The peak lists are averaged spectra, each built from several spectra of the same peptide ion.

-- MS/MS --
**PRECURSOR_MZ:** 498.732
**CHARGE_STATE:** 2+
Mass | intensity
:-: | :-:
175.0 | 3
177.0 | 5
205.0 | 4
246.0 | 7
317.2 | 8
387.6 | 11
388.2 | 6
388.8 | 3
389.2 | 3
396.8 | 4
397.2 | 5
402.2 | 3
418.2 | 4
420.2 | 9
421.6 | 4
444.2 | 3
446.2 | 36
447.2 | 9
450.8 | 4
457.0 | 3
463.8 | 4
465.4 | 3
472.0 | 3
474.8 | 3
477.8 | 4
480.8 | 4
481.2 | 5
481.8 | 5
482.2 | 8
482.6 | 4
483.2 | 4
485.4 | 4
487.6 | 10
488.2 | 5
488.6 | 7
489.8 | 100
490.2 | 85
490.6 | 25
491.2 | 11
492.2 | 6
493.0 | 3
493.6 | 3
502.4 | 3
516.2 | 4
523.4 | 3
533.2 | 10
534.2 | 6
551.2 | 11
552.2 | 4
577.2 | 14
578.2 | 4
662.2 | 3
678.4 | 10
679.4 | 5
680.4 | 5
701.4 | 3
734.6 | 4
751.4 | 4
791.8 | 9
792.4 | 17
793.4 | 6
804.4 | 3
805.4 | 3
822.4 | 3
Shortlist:
  GFNTMEAAR [firm]
Mods: none
Molecular formula: C41H65N13O14S
Monoisotopic mass: 995.4495 Da
Residues the ladder does not order: G1-F2
Explained peaks: 317.2 [y3], 446.2 [y4], 577.2 [y5], 678.4 [y6], 792.4 [y7], 420.2 [b4], 551.2 [b5], 680.4 [b6], 751.4 [b7], 822.4 [b8], 402.2 [b4-H2O], 533.2 [b5-H2O], 662.2 [b6-H2O], 804.4 [b8-H2O], 805.4 [b8-NH3], 489.8 [p-H2O++], 447.2 [y4 isotope], 552.2 [b5 isotope], 578.2 [y5 isotope], 679.4 [y6 isotope], 793.4 [y7 isotope]

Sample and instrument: The analysed material came from Danio rerio. Dissociation method: CID. Fragment m/z values are accurate only to about 0.5.